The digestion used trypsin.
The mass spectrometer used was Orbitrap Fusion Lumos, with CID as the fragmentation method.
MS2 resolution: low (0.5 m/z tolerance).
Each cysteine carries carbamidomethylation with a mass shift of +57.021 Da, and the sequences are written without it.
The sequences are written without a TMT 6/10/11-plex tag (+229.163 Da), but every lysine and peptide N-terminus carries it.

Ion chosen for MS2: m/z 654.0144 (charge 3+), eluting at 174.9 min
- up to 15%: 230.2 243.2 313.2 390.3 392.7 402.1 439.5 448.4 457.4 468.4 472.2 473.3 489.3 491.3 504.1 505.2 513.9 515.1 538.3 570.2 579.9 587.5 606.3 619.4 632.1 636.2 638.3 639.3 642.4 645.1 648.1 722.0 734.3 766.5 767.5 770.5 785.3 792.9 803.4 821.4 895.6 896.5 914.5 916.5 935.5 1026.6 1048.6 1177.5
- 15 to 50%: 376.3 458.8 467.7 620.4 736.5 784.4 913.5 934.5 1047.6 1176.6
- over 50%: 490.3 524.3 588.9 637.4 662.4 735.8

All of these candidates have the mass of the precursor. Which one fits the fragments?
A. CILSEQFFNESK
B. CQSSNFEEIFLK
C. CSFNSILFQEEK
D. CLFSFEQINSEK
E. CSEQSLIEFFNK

Answer: E
How many b and y ions match? 2 for A, 7 for B, 3 for C, 3 for D and 17 for E.

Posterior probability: 99%
Peak assignments: 588.9 [b8++], 524.3 [b7++], 490.3 [y2+], 662.4 [b9++], 637.4 [y3+], 735.8 [b10++], 934.5 [b6+], 376.3 [y1+], 458.8 [b6-H2O++], 467.7 [b6++], 784.4 [y4+], 1047.6 [b7+], 913.5 [y5+], 620.4 [y3-NH3+], 1176.6 [b8+], 792.9 [b11++], 821.4 [b5+], 473.3 [y2-NH3+], 638.3 [y3+ isotope], 392.7 [y4++], 513.9 [y6++], 734.3 [b4+], 803.4 [b5-H2O+], 491.3 [y2+ isotope], 896.5 [y5-NH3+], 457.4 [y5++], 935.5 [b6+ isotope], 766.5 [y4-H2O+], 619.4 [y3-H2O+], 785.3 [y4+ isotope], 895.6 [y5-H2O+], 1048.6 [b7+ isotope], 606.3 [b3+], 390.3 [b1+], 1026.6 [y6+], 914.5 [y5+ isotope], 1177.5 [b8+ isotope]